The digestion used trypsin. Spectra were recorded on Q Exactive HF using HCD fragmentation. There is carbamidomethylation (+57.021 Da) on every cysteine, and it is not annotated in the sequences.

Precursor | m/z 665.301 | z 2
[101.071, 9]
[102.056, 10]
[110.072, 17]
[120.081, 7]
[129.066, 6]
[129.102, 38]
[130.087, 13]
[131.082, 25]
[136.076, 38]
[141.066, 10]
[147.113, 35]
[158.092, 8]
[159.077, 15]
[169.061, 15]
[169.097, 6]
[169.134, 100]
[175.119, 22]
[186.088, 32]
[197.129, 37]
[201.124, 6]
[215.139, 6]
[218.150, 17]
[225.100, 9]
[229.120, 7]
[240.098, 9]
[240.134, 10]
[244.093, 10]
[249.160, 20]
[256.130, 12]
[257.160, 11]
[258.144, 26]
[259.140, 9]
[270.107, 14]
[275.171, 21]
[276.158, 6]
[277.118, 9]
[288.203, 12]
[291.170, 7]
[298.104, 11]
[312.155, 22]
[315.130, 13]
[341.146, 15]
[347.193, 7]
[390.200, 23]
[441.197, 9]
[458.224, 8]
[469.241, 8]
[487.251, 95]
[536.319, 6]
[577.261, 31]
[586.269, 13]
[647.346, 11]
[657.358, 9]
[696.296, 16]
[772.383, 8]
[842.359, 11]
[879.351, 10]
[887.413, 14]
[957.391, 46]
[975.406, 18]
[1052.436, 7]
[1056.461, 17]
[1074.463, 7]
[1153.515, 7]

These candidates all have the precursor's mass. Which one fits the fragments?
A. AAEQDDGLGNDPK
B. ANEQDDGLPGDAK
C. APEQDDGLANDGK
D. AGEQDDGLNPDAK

It's B: ANEQDDGLPGDAK.

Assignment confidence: secure, 99%
Assignments: 101.071 [imm. Q], 102.056 [imm. E], 129.102 [y1-H2O], 130.087 [y1-NH3], 147.113 [y1], 158.092 [a2], 169.061 [b2-NH3], 186.088 [b2], 201.124 [y2-NH3], 218.150 [y2], 244.093 [GDA internal], 270.107 [PGD internal], 298.104 [b3-NH3], 315.130 [b3], 341.146 [PGDA internal], 390.200 [y4], 469.241 [y5-H2O], 487.251 [y5], 657.358 [y7], 772.383 [y8], 887.413 [y9]